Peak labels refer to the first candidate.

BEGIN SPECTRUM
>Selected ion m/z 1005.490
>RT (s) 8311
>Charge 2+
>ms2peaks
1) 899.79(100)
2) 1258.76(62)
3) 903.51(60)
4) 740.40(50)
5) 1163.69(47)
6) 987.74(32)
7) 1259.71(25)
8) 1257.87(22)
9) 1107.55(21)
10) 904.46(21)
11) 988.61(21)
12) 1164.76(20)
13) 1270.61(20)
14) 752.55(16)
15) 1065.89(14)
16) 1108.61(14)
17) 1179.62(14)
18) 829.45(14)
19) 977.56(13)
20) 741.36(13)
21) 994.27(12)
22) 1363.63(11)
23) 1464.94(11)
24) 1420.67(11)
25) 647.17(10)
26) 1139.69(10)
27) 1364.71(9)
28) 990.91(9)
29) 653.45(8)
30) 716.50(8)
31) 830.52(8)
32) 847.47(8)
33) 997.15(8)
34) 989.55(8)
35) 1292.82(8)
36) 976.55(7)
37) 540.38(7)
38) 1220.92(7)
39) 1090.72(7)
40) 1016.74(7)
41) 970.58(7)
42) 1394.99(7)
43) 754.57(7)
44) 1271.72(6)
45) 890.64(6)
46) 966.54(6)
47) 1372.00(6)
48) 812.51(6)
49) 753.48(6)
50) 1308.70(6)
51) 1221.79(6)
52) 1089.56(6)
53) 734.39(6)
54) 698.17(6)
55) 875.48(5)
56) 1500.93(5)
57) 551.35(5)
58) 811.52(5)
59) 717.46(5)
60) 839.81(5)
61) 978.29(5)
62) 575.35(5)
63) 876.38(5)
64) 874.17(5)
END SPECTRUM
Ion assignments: 647.17 b(6), 734.39 b(7), 740.40 y(6), 741.36 y(6)+i, 829.45 b(8)-H2O, 830.52 b(8)-H2O+i, 847.47 b(8), 903.51 y(7), 904.46 y(7)+i, 966.54 a(9), 976.55 b(9)-H2O, 994.27 b(9), 1089.56 b(10)-H2O, 1107.55 b(10), 1108.61 b(10)+i, 1163.69 y(9), 1164.76 y(9)+i, 1270.61 b(11), 1271.72 b(11)+i, 1363.63 y(11), 1364.71 y(11)+i, 1464.94 y(12)
Hits:
  [+57.0215]-ASSGWTSIFIYPGYEFK [very low]
Precursor neutral mass: 2008.965 Da

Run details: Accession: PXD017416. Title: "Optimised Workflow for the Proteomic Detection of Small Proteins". The sample was obtained from Bacillus subtilis subsp. subtilis str. 168. Experimental condition: strain: 168 trp+; material: cells; extract: trypsin digest; method: LTQ Orbitrap Elite, CID. Enzyme: trypsin. Ion dissociation was performed by CID. MS2 resolution: low (0.5 m/z tolerance).